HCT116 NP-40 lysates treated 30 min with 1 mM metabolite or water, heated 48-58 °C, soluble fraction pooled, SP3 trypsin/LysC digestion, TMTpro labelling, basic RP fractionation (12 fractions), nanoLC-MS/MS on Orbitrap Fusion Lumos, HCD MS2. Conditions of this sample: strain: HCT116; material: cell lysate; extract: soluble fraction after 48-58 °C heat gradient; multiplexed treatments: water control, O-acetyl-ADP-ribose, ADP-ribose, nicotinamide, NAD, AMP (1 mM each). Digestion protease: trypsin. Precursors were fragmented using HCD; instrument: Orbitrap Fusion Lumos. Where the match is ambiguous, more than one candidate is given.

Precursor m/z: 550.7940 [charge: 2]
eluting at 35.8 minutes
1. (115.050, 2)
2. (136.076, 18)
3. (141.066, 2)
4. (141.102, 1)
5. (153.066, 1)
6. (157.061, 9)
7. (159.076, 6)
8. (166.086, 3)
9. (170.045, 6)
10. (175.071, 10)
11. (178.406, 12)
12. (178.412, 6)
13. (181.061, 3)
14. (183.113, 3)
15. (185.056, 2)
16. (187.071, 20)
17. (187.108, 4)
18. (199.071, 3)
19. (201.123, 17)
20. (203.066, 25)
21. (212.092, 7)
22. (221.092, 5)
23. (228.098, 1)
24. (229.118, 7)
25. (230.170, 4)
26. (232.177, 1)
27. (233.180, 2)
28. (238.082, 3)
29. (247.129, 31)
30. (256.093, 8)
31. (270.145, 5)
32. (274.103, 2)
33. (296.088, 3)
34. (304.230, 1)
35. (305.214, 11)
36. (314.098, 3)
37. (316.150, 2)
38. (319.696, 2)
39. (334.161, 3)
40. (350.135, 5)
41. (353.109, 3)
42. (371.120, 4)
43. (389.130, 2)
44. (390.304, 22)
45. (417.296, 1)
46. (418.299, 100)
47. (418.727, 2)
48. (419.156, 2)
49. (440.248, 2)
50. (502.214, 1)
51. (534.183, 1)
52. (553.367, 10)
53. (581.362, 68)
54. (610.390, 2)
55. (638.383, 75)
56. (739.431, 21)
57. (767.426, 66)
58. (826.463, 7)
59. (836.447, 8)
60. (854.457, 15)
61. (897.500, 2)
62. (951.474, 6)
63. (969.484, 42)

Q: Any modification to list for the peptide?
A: Yes, the peptide has a TMTpro tag on the N-terminus.

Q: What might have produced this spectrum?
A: (+304.21)-LYGESDL, confident, 99%

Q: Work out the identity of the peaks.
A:
| m/z | ion |
|---|---|
| 136.08 | imm(Y) |
| 159.08 | internal GE-CO |
| 175.07 | internal SD-CO |
| 185.06 | internal SD-H2O |
| 187.07 | internal GE |
| 203.07 | internal SD |
| 221.09 | internal YG |
| 229.12 | y2-H2O |
| 247.13 | y2 |
| 256.09 | internal GES-H2O |
| 274.10 | internal GES |
| 305.21 | tag ion |
| 316.15 | y3-H2O |
| 334.16 | y3 |
| 350.14 | internal YGE |
| 389.13 | internal GESD |
| 390.30 | a1 |
| 418.30 | b1 |
| 502.21 | y5-H2O |
| 553.37 | a2 |
| 581.36 | b2 |
| 610.39 | a3 |
| 638.38 | b3 |
| 739.43 | a4 |
| 767.43 | b4 |
| 826.46 | a5 |
| 836.45 | b5-H2O |
| 854.46 | b5 |
| 951.47 | b6-H2O |
| 969.48 | b6 |

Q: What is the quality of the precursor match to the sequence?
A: The deviation from the calculated m/z of 550.7934 is +1.1 ppm.

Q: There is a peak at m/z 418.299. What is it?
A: It is b1 at m/z 418.299: the first residue (L), charge 1+.